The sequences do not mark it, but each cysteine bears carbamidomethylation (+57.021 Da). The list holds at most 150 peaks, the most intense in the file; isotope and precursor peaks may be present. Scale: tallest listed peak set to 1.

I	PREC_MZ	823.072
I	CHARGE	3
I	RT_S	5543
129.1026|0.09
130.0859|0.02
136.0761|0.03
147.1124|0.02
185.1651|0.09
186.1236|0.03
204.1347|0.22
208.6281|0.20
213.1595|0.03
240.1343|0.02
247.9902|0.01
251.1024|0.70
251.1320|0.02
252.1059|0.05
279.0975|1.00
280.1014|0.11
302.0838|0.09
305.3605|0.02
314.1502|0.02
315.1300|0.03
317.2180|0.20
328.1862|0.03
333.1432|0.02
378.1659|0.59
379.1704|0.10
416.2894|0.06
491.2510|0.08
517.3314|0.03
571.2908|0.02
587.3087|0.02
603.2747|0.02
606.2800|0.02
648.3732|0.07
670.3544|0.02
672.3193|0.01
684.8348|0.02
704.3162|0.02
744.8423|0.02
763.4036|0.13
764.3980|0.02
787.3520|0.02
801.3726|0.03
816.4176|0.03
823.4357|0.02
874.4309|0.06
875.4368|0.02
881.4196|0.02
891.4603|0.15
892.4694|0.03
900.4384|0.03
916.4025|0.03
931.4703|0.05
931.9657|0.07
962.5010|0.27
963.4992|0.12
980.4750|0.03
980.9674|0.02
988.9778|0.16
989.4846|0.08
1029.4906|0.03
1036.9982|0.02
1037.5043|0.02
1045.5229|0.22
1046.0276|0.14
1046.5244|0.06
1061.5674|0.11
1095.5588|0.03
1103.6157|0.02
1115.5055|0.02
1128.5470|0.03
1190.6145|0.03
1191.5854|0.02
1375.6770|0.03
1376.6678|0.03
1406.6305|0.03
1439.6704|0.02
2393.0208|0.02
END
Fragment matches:
129.1026  y1-H2O
130.0859  y1-NH3
136.0761  Imm-Y
147.1124  y1
185.1651  VI-CO internal
186.1236  y2-H2O
204.1347  y2
213.1595  VI internal
251.1024  a2
252.1059  a2 M+1
279.0975  b2
280.1014  b2 M+1
315.1300  GQE internal
317.2180  y3
328.1862  VID internal
378.1659  b3
379.1704  b3 M+1
416.2894  y4
491.2510  b4
517.3314  y5
606.2800  b5
648.3732  y6
744.8423  b13-NH3^2
763.4036  y7
816.4176  y15^2
874.4309  y8-NH3
875.4368  y8-NH3 M+1
891.4603  y8
892.4694  y8 M+1
931.4703  y17^2
931.9657  y17^2 M+1
962.5010  y9
963.4992  y9 M+1
980.4750  y18-NH3^2
988.9778  y18^2
989.4846  y18^2 M+1
1036.9982  y19-NH3^2
1037.5043  y19-NH3^2 M+1
1045.5229  y19^2
1046.0276  y19^2 M+1
1046.5244  y19^2 M+2
1061.5674  y10
1190.6145  y11
1375.6770  y13
1406.6305  b12
Proposed peptide: DYVIDTEKQGQEVAQDMTVLGK [0.99]
Formula: C105H171N27O39S
Calculated monoisotopic mass: 2466.1948 Da
Species: Liquorilactobacillus hordei
Stretches of unproven order: D1-Y2, T6-E7, K8-Q9, G10-Q11

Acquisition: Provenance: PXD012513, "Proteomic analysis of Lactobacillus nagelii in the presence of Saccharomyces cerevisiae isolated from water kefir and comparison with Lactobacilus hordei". Experimental condition: organism: Liquorilactobacillus hordei; strain: TMW 1.1822; material: whole culture cells; treatment: none (single culture); time: 10 hour; medium: water kefir medium. Protease used: trypsin. Instrument: Q Exactive HF; fragmentation: HCD.